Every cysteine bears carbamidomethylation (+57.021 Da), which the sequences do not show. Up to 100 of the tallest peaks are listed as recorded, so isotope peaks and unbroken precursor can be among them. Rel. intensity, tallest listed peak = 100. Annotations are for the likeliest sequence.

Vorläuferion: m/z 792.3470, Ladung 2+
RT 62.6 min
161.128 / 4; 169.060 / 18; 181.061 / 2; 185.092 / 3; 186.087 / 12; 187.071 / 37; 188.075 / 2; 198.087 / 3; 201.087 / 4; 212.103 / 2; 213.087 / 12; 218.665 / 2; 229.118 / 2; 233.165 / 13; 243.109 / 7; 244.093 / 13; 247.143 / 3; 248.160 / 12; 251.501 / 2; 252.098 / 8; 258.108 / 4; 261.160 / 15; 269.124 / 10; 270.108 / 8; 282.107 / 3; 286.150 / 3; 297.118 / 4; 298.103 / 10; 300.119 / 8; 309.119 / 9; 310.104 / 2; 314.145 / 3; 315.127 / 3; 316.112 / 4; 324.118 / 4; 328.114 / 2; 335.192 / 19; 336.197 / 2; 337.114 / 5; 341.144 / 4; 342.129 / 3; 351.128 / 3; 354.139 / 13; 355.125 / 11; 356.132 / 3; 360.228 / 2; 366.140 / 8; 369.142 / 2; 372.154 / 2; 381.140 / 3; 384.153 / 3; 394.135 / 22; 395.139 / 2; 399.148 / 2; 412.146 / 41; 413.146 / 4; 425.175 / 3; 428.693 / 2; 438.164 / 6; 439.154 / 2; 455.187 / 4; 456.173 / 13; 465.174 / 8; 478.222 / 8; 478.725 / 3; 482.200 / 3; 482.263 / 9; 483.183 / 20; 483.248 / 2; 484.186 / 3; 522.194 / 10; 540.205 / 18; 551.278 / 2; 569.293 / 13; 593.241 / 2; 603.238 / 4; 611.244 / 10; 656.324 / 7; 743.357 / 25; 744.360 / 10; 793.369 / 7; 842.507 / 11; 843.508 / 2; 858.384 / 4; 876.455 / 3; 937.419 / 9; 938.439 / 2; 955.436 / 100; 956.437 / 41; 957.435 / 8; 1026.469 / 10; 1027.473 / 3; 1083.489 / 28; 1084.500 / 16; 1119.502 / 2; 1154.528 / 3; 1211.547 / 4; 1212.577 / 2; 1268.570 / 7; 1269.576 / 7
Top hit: no reliable match
Precursor neutral mass: 1582.679 Da

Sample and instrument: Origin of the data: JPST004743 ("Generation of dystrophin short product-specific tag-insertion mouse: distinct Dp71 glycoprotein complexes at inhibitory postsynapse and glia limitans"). The sample comes from Mus musculus. Anti-HA immunoprecipitation of Dp71 complexes from adult mouse brain tissue; LC-MS/MS on a Q Exactive. The peptides come from proteins digested with trypsin. MS instrument: Q Exactive | fragmentation: HCD.